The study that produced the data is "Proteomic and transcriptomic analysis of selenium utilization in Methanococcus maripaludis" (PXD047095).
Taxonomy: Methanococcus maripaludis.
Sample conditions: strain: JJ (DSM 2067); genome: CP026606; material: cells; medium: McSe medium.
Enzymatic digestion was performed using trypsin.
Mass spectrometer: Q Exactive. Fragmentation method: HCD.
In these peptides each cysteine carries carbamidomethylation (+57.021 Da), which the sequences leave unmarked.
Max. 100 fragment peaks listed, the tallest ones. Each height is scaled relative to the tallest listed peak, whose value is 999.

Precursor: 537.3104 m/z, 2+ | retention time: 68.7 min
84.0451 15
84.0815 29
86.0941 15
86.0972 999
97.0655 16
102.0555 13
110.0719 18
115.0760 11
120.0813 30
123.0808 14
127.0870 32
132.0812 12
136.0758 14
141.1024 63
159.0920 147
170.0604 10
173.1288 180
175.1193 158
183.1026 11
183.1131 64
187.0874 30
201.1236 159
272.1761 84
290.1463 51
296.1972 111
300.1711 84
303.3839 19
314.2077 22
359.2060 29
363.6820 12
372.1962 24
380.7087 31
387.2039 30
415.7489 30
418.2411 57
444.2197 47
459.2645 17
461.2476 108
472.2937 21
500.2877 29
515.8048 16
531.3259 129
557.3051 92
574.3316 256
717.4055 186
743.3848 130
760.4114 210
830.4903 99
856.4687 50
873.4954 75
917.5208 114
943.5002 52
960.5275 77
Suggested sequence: ISLWIK(carb)DR (confidence 0.90)
Modified residues: carbamylation on K6 | Molecular formula: C49H80N14O13 | Precursor error: +3.1 ppm | Matched intensity: 76% | Bonds covered: 7 of 7 | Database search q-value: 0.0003 | Measured neutral mass: 1072.606 Da
Fragment assignments:
- immonium L/I, 86.0972
- immonium W, 159.0920
- a2, 173.1288
- y1, 175.1193
- b2-H2O, 183.1131
- b2, 201.1236
- internal-LW-CO, 272.1761
- y2, 290.1463
- b3-H2O, 296.1972
- internal-LW, 300.1711
- b3, 314.2077
- y5-NH3²⁺, 372.1962
- y5²⁺, 380.7087
- internal-SLW, 387.2039
- y3-NH3, 444.2197
- y3, 461.2476
- a4, 472.2937
- b4, 500.2877
- y4-NH3, 557.3051
- y4, 574.3316
- y5-NH3, 743.3848
- y5, 760.4114
- y6-NH3, 856.4687
- y6, 873.4954
- y7-NH3, 943.5002
- y7, 960.5275